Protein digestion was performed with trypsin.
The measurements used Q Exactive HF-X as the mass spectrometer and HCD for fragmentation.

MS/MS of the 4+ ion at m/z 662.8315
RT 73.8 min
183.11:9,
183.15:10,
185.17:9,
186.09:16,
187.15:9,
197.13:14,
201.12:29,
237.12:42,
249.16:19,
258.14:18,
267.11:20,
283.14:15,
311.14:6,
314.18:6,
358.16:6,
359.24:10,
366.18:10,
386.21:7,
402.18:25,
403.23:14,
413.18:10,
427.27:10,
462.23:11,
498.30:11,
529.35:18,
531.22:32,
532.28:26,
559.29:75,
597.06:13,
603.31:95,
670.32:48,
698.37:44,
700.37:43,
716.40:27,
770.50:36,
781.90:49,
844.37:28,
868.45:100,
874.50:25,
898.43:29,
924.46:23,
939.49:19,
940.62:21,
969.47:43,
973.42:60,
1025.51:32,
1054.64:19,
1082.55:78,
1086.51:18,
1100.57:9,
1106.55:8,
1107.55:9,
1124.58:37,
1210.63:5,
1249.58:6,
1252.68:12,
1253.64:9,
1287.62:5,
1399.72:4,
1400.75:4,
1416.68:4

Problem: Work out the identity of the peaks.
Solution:
462.23 → y3
559.29 → y4
924.46 → y7
1025.51 → y8
1124.58 → y9
1252.68 → y10
1399.72 → y11
700.37 → y11^2
781.90 → y12^2
402.18 → b3
531.22 → b4
844.37 → b7
973.42 → b8
1086.51 → b9
1249.58 → b10
258.14 → y2-H2O
670.32 → y5-H2O
1106.55 → y9-H2O
1107.55 → y9-NH3
237.12 → a2
358.16 → int. DEI
366.18 → int. HEV
413.18 → int. EPW

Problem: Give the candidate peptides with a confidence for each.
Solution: TYHEVVDEIYFKVTHVEPWEK
Est. probability: 0.99
Could also be: none close
Probable second peptide in the scan: TGLNGLQLAVLAR, charge 2, m/z 663.40; its peaks: y3 359.24, b4 386.21, y5 529.35, y10 1054.64